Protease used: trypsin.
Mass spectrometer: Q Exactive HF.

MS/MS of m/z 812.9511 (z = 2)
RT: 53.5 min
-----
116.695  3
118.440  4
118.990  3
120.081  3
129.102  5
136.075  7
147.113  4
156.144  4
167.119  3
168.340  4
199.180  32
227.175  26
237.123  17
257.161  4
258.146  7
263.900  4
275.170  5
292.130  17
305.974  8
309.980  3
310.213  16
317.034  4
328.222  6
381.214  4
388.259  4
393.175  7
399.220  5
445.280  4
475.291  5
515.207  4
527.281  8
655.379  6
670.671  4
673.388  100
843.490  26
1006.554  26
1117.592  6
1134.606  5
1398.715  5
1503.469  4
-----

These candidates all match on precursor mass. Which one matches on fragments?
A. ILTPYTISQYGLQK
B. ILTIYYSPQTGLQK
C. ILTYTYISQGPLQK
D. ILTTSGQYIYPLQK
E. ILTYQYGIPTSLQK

Option: E; peptide: ILTYQYGIPTSLQK. How many b and y ions match? 7 for A, 7 for B, 7 for C, 6 for D and 11 for E.

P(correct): 99%
Peak annotations: y1-H2O (129.102) | Imm-Y (136.075) | y1 (147.113) | a2 (199.180) | b2 (227.175) | y2-H2O (257.161) | y2-NH3 (258.146) | y2 (275.170) | internal-YQ (292.130) | b3-H2O (310.213) | b3 (328.222) | y3 (388.259) | internal-TYQ (393.175) | internal-IPTS (399.220) | y4 (475.291) | internal-PTSLQ (527.281) | y6-H2O (655.379) | y6 (673.388) | y8 (843.490) | y9 (1006.554) | y10-NH3 (1117.592) | y10 (1134.606) | y12 (1398.715)